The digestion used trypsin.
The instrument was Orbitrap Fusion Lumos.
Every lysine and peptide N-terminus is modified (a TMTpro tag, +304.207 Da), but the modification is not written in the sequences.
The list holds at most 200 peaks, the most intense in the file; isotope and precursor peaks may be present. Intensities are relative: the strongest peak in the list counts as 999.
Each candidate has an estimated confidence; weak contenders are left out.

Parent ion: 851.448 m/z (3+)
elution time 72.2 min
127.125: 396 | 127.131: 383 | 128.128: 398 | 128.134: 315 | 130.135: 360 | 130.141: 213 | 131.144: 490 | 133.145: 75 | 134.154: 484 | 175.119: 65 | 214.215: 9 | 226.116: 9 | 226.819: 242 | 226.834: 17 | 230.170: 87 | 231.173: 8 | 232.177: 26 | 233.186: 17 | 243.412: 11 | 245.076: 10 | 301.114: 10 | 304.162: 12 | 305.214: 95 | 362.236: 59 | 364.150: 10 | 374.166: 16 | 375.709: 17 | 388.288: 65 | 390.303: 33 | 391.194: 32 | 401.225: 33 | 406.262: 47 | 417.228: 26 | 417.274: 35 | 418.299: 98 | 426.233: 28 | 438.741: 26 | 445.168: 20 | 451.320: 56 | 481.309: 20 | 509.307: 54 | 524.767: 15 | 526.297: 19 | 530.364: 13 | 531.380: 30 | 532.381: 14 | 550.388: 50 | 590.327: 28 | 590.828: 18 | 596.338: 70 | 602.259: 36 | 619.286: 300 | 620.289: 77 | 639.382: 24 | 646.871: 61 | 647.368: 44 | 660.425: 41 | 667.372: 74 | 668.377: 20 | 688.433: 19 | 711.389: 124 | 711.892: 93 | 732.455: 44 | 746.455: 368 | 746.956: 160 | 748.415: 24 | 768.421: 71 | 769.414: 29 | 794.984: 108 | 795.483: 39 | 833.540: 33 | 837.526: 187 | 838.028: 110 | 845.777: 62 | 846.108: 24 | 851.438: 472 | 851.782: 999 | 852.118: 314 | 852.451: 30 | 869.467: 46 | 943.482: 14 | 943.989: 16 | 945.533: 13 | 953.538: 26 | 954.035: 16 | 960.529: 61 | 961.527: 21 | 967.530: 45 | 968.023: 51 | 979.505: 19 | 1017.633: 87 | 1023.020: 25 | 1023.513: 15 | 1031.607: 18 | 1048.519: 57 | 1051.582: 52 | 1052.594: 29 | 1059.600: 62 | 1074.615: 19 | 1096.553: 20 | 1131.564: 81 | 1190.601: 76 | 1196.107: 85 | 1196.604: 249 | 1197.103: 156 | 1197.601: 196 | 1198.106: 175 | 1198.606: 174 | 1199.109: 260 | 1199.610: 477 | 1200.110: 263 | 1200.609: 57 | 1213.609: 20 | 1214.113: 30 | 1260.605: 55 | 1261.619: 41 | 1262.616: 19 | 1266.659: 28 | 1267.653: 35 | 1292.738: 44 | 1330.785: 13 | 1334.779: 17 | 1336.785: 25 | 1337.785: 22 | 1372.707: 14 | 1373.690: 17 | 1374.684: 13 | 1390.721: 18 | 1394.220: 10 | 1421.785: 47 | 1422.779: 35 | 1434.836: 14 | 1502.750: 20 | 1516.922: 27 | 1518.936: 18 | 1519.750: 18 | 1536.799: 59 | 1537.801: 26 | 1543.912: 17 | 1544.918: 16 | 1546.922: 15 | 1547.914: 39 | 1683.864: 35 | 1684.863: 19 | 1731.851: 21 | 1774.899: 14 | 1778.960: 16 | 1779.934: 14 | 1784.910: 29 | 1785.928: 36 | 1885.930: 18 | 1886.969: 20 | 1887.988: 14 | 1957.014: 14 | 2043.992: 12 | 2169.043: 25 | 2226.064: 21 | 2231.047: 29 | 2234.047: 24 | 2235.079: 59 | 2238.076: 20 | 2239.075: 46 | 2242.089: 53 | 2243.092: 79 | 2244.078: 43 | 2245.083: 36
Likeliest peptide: GFSATTFDELQKPMSER
Confidence: 0.99
Close rivals: none close
Formula: C100[13C]14H180N24[15N]4O35S; Backbone bonds with an ion: 15 of 16; Stretches of unproven order: P13-M14
Peak annotations:
127.125 → reporter
127.131 → reporter
128.128 → reporter
128.134 → reporter
130.135 → reporter
130.141 → reporter
131.144 → reporter
133.145 → reporter
134.154 → reporter
175.119 → y1
304.162 → y2
305.214 → tag ion
362.236 → b1
364.150 → internal TFD
374.166 → y3-NH3
391.194 → y3
481.309 → a2
509.307 → b2
526.297 → y6++
590.327 → y7++
590.828 → y7++ iso1
596.338 → b3
602.259 → y5-NH3
619.286 → y5
620.289 → y5 iso1
639.382 → a4
646.871 → y8++
647.368 → y8++ iso1
667.372 → b4
668.377 → b4 iso1
711.389 → y9++
711.892 → y9++ iso1
768.421 → b5
845.777 → prec-NH3+++
846.108 → prec-NH3+++ iso1
869.467 → b6
943.482 → y13++
943.989 → y13++ iso1
967.530 → b12++
1051.582 → y6
1052.594 → y6 iso1
1131.564 → b8
1260.605 → b9
1261.619 → b9 iso1
1262.616 → b9 iso2
1292.738 → y8
1373.690 → b10
1374.684 → b10 iso1
1421.785 → y9
1422.779 → y9 iso1
1536.799 → y10
1537.801 → y10 iso1
1683.864 → y11
1684.863 → y11 iso1
1784.910 → y12
1785.928 → y12 iso1
1957.014 → y14
Likely interfering peptide: TPTGSAGGDLAGTFPSPSVVK, charge 3, m/z 852.14; its peaks: y1 451.320, y2 550.388, b5 748.415, y5 833.540, b9 1048.519, b13 1390.721